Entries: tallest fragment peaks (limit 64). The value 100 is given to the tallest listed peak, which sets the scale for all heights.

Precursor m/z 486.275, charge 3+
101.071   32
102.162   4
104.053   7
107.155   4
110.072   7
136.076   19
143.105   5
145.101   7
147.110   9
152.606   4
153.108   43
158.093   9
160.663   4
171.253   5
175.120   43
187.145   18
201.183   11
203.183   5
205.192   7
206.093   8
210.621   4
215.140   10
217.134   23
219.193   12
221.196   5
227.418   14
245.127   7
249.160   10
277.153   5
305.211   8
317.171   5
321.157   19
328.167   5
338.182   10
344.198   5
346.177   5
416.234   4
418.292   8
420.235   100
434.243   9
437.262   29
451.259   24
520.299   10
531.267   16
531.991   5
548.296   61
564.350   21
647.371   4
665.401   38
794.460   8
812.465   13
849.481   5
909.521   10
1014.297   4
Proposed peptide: (+304.21)-DQPFTILYR (99%)
Modified residues: an iTRAQ 8-plex tag on the N-terminus
Elemental formula: C61[13C]7H105N16[15N]O18
Matched intensity: 69%
Bonds covered: 8 of 8
Organism: Capra hircus
Order not fixed by the main ion series: none
Fragment assignments:
imm(Q): 101.071
imm(Y): 136.076
y1-NH3+: 158.093
y1+: 175.120
internal TI-CO: 187.145
internal TI: 215.140
internal PF-CO: 217.134
internal PF: 245.127
internal LY-CO: 249.160
internal LY: 277.153
cleaved tag: 305.211
y2-NH3+: 321.157
internal PFT-H2O: 328.167
y2+: 338.182
internal PFT: 346.177
b1+: 420.235
y3-NH3+: 434.243
y3+: 451.259
a2+: 520.299
b2-NH3+: 531.267
b2+: 548.296
y4+: 564.350
y5+: 665.401
y6-H2O+: 794.460
y6+: 812.465
y7+: 909.521

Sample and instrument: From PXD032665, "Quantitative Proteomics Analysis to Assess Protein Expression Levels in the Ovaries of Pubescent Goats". Source species: Capra hircus. Sample conditions: strain: Anhui white goat; material: ovary; itraq mix: prepubertal and pubertal ovaries. Enzyme: trypsin. Acquisition was done on Q Exactive HF.